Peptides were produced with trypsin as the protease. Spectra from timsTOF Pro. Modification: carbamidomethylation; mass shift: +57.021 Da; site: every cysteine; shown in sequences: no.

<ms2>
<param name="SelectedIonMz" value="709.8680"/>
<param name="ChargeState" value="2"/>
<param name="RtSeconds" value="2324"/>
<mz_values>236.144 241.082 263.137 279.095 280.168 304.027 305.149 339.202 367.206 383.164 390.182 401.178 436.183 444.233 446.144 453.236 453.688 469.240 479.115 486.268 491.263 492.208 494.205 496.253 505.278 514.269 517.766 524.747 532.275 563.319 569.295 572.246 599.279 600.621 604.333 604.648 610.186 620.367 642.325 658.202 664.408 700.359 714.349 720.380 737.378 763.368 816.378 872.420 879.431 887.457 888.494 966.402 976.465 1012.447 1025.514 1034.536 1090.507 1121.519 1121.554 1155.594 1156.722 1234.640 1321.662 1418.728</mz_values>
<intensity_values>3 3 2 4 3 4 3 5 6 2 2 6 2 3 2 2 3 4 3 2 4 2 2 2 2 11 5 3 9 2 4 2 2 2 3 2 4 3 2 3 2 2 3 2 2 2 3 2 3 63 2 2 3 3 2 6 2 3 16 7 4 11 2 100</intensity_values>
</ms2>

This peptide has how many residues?
Peptide length = 13 residues.

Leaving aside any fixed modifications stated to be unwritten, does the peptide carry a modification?
No, none.

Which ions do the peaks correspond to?
491.263 -> y4; 604.333 -> y5 +L; 887.457 -> y8 +PAD; 444.233 -> y8 2+; 1034.536 -> y9 +F; 517.766 -> y9 2+; 1121.554 -> y10 +S; 1234.640 -> y11 +I; 1321.662 -> y12 +S; 532.275 -> b5; 700.359 -> b7 +PA; 280.168 -> b3-H2O; 514.269 -> b5-H2O; 1418.728 -> p

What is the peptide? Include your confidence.
PSISFPADLTSQR (0.99)

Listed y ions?
y4, y5, y8, y9, y10, y11 and y12.